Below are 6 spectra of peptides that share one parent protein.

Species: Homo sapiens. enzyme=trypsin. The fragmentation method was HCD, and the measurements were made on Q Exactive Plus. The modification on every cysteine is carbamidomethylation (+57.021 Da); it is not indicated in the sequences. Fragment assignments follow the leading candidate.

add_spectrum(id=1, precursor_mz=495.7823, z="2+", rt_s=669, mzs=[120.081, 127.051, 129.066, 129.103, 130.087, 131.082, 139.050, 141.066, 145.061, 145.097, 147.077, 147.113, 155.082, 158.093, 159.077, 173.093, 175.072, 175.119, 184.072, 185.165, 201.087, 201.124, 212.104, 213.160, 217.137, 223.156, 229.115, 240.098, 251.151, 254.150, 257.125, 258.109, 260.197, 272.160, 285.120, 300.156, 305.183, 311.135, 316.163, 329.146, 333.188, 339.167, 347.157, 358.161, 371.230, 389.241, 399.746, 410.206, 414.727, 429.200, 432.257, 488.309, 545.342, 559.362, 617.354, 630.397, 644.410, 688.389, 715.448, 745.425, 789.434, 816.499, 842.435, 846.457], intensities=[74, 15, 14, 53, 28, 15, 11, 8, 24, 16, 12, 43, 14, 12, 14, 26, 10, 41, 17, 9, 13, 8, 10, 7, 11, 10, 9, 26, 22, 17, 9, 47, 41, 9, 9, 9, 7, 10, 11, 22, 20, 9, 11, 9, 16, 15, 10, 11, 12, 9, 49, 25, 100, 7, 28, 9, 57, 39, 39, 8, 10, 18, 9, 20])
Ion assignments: 175.119 -> y1+ +R, 333.188 -> y3+ +SA, 432.257 -> y4+ +V, 545.342 -> y5+ +I, 644.410 -> y6+ +V, 715.448 -> y7+ +A, 816.499 -> y8+ +T, 175.072 -> b2+ +SS, 347.157 -> b4+ +TA, 158.093 -> y1-NH3+, 316.163 -> y3-NH3+, 399.746 -> y8-H2O++, 258.109 -> b3-H2O+, 329.146 -> b4-H2O+, 147.077 -> a2+, 254.150 -> int TAV-H2O, 272.160 -> int TAV, 371.230 -> int IVSA
Match: SSTAVIVSAR
How sure: 99%

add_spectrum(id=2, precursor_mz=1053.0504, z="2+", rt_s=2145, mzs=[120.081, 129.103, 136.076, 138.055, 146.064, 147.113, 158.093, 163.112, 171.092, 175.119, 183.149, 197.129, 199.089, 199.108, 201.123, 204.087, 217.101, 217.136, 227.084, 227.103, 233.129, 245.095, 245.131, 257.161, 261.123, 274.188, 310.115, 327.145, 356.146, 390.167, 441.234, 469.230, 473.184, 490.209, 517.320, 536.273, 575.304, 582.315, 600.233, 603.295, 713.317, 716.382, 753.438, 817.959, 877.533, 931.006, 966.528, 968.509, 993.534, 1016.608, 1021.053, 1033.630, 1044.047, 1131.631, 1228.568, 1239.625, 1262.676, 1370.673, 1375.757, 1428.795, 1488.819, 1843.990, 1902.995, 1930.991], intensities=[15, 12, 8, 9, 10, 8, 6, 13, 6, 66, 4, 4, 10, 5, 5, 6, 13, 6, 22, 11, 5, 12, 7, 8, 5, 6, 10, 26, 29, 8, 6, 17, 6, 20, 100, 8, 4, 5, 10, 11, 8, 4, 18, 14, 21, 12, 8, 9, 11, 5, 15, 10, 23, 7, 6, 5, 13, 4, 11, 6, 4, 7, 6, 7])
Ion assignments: 175.119 -> y1+ +R, 274.188 -> y2+ +V, 877.533 -> y7+, 1033.630 -> y8+ +R, 517.320 -> y8++, 753.438 -> y12++, 817.959 -> y13++ +E, 931.006 -> y15++ +PE, 966.528 -> y16++ +A, 245.095 -> b2+ +(ac)-MA, 600.233 -> b5+ +PEE, 713.317 -> b6+ +I, 1228.568 -> b10+, 1930.991 -> b16+, 158.093 -> y1-NH3+, 257.161 -> y2-NH3+, 1016.608 -> y8-NH3+, 1131.631 -> y9-NH3+, 1262.676 -> y10-NH3+, 1375.757 -> y11-NH3+, 1843.990 -> y15-NH3+, 227.084 -> b2-H2O+, 146.064 -> a1+, 217.101 -> a2+, 1902.995 -> a16+, 1044.047 -> p-H2O++, 199.108 -> int PE-CO, 217.136 -> int IM-CO, 227.103 -> int PE, 245.131 -> int IM, 356.146 -> int PEE, 469.230 -> int PEEI, 582.315 -> int PEEII, 120.081 -> F immonium
Match: (ac)-MAPEEIIMDRPFLFVVR
How sure: 85%

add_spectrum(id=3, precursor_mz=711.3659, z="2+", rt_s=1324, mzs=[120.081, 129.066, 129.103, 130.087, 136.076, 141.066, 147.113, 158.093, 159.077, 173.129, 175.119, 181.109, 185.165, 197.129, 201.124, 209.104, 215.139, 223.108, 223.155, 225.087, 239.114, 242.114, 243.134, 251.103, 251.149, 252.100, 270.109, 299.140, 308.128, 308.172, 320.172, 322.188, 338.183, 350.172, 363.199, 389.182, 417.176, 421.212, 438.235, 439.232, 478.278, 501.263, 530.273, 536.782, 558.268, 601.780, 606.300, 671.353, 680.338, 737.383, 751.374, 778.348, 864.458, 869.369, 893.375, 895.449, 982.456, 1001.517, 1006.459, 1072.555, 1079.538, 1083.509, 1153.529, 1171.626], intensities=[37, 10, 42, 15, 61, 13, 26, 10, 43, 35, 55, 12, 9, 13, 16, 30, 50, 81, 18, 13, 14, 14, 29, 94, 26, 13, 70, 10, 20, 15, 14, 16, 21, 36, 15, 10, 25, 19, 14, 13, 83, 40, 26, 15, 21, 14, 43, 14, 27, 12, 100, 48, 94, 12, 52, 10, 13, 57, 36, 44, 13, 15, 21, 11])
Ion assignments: 175.119 -> y1+ +R, 478.278 -> y4+ +FGV, 680.338 -> y6+ +SD, 751.374 -> y7+ +A, 864.458 -> y8+ +L, 1001.517 -> y9+ +H, 501.263 -> y9++, 1072.555 -> y10+ +A, 536.782 -> y10++, 1171.626 -> y11+ +V, 251.103 -> b2+ +SY, 350.172 -> b3+ +V, 421.212 -> b4+ +A, 558.268 -> b5+ +H, 671.353 -> b6+ +L, 158.093 -> y1-NH3+, 223.108 -> a2+, 530.273 -> a5+, 141.066 -> int AS-H2O, 159.077 -> int AS, 181.109 -> int AH-CO, 209.104 -> int AH, 223.155 -> int HL-CO, 251.149 -> int HL, 308.172 -> int VAH, 322.188 -> int AHL, 120.081 -> F immonium, 136.076 -> Y immonium
Match: SYVAHLASDFGVR
How sure: 99%

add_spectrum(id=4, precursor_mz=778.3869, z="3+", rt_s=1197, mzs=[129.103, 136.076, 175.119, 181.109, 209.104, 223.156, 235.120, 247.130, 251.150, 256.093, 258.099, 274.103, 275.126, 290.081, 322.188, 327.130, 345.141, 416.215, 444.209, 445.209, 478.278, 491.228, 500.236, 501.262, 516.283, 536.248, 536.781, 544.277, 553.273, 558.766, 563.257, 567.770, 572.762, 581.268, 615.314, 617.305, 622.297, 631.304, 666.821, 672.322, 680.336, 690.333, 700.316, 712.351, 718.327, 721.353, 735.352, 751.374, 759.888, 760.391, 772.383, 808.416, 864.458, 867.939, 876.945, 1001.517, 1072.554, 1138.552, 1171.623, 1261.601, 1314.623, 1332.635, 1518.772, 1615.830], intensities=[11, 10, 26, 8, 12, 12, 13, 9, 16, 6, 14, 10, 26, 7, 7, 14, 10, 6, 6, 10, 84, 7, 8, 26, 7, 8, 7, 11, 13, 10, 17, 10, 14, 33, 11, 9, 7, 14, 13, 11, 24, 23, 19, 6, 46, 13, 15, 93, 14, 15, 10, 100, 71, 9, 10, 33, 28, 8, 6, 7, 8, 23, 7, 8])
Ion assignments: 175.119 -> y1+ +R, 478.278 -> y4+ +FGV, 680.336 -> y6+ +SD, 751.374 -> y7+ +A, 864.458 -> y8+ +L, 1001.517 -> y9+ +H, 501.262 -> y9++, 1072.554 -> y10+ +A, 536.781 -> y10++, 1171.623 -> y11+ +V, 1518.772 -> y14+ +PSY, 759.888 -> y14++, 1615.830 -> y15+ +P, 808.416 -> y15++, 876.945 -> y16++ +H, 274.103 -> b3+ +EGS, 345.141 -> b4+ +A, 444.209 -> b5+ +V, 581.268 -> b6+ +H, 718.327 -> b7+ +H, 500.236 -> b10++ +PPS, 1261.601 -> b12+ +YV, 631.304 -> b12++, 1332.635 -> b13+ +A, 666.821 -> b13++, 735.352 -> b14++ +H, 867.939 -> y16-H2O++, 256.093 -> b3-H2O+, 327.130 -> b4-H2O+, 563.257 -> b6-H2O+, 700.316 -> b7-H2O+, 491.228 -> b10-H2O++, 572.762 -> b11-H2O++, 622.297 -> b12-H2O++, 1314.623 -> b13-H2O+, 416.215 -> a5+, 553.273 -> a6+, 690.333 -> a7+, 772.383 -> p-H2O+++, 181.109 -> int AH-CO, 209.104 -> int AH, 223.156 -> int HL-CO, 235.120 -> int HP, 247.130 -> int HH-CO, 251.150 -> int HL, 275.126 -> int HH, 322.188 -> int AHL, 445.209 -> int PPSY, 544.277 -> int PPSYV, 615.314 -> int PPSYVA, 136.076 -> Y immonium, 760.391 -> y14++ iso1
Match: EGSAVHHPPSYVAHLASDFGVR
How sure: 99%

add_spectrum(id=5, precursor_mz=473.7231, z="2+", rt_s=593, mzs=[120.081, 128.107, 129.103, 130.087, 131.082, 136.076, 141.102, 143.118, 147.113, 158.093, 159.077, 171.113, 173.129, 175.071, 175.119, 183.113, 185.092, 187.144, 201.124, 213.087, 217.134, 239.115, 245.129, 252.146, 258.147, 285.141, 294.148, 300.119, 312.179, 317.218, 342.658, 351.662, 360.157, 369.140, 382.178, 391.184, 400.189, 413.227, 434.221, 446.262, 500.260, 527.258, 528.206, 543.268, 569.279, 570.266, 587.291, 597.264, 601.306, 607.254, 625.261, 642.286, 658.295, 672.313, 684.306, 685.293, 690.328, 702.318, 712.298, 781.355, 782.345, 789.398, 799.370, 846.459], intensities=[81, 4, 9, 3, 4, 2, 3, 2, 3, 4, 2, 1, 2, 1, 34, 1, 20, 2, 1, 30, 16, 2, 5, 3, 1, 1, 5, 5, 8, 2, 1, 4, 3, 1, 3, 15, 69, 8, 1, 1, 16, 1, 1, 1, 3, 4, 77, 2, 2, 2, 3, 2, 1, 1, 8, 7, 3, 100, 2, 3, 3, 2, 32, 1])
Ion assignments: 175.119 -> y1+ +R, 312.179 -> y2+ +H, 413.227 -> y3+ +T, 500.260 -> y4+ +S, 587.291 -> y5+ +S, 294.148 -> y5++, 702.318 -> y6+ +D, 351.662 -> y6++, 799.370 -> y7+ +P, 400.189 -> y7++, 245.129 -> b2+ +FP, 360.157 -> b3+ +D, 158.093 -> y1-NH3+, 569.279 -> y5-H2O+, 570.266 -> y5-NH3+, 285.141 -> y5-H2O++, 684.306 -> y6-H2O+, 685.293 -> y6-NH3+, 342.658 -> y6-H2O++, 781.355 -> y7-H2O+, 782.345 -> y7-NH3+, 391.184 -> y7-H2O++, 217.134 -> a2+, 175.071 -> int SS, 185.092 -> int PD-CO, 213.087 -> int PD, 239.115 -> int TH, 300.119 -> int PDS, 625.261 -> int PDSSTH, 120.081 -> F immonium
Match: FPDSSTHR
How sure: 99%

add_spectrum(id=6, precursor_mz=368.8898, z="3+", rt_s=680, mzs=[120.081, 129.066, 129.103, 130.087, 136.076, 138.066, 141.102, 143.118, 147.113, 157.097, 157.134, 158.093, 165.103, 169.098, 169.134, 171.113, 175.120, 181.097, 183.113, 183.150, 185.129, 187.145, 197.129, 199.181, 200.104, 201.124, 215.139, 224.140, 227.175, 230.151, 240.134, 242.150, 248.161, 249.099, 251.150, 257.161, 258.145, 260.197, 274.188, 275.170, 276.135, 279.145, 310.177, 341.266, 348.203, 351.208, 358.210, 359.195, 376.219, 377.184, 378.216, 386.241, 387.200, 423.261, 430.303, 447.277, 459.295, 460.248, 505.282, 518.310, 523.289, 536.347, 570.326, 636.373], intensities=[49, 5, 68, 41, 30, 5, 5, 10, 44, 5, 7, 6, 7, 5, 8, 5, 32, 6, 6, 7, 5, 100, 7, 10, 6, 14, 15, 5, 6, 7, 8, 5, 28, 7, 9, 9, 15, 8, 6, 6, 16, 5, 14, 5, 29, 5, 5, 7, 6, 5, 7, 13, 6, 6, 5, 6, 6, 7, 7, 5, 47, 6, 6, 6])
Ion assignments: 147.113 -> y1+ +K, 275.170 -> y2+ +Q, 459.295 -> y4+ +AL, 230.151 -> y4++, 348.203 -> b3+ +PLH, 447.277 -> b4+ +V, 224.140 -> b4++, 518.310 -> b5+ +A, 129.103 -> y1-H2O+, 130.087 -> y1-NH3+, 257.161 -> y2-H2O+, 258.145 -> y2-NH3+, 570.326 -> y5-NH3+, 183.150 -> a2+
Match: PLHVAQALQK
How sure: 99%

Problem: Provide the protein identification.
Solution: Plasminogen activator inhibitor 1 (SERPINE1, P05121).

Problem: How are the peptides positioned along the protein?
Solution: EGSAVHHPPSYVAHLASDFGVR (20-41), SYVAHLASDFGVR (29-41), FPDSSTHR (202-209), PLHVAQALQK (337-346), SSTAVIVSAR (360-369), MAPEEIIMDRPFLFVVR (370-386).

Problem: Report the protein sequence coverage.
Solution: 17% of the protein: 67 of 402 residues.